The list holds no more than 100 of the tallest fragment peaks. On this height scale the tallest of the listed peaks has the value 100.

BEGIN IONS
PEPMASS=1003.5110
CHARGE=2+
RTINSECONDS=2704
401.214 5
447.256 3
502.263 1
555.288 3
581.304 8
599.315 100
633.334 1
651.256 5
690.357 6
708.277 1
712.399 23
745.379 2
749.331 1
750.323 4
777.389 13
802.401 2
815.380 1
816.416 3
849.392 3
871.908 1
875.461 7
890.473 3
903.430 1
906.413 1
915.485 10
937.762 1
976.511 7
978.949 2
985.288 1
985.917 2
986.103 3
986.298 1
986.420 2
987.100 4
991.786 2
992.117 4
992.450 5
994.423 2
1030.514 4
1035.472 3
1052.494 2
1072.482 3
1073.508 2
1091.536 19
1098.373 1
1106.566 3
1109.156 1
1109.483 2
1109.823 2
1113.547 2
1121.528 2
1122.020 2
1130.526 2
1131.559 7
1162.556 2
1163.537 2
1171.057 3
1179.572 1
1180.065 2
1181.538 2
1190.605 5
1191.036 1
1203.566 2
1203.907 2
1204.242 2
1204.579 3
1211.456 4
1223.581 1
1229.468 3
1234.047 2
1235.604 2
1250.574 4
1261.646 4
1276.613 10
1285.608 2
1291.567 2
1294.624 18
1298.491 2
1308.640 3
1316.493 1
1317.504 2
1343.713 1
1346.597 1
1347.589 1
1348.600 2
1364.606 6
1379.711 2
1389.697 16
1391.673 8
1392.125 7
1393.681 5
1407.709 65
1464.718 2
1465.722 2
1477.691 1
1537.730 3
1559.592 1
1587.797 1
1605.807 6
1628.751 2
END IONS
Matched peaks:
ion	m/z
y3 +PER	401.214
y4 +T	502.263
y5 +P	599.315
y6 +I	712.399
y7 +Y	875.461
y8 +T	976.511
y9 +D	1091.536
y10 +V	1190.605
y11 +A	1261.646
y13 +M(+15.99)E	1537.730
b6	745.379
b7 +A	816.416
b8 +V	915.485
b9 +D	1030.514
b10 +T	1131.559
b11 +Y	1294.624
b12 +I	1407.709
b14 +PT	1605.807
y5-H2O	581.304
b10-H2O	1113.547
b11-H2O	1276.613
b12-CH4SO	1343.713
b12-H2O	1389.697
b14-H2O	1587.797
a12	1379.711
Interpretation: ILELM(+15.99)EAVDTYIPTPER, 99%
PTMs: oxidation on M5; Precursor mass error: -0.2 ppm; Source protein: Elongation factor Tu (tuf, P64028); Observed mass: 2005.007 Da

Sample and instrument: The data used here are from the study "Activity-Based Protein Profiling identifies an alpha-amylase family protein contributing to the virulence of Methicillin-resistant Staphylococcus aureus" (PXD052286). Species of origin: Staphylococcus aureus. Experimental condition: strain: USA300 JE2; material: cells; medium: tryptic soy agar with 100 mM MgCl2; time: 24 h growth; extract: streptavidin enrichment of probe-labelled proteins. Enzymatic digestion was performed using trypsin. Spectra from LTQ Orbitrap, fragmentation method CID.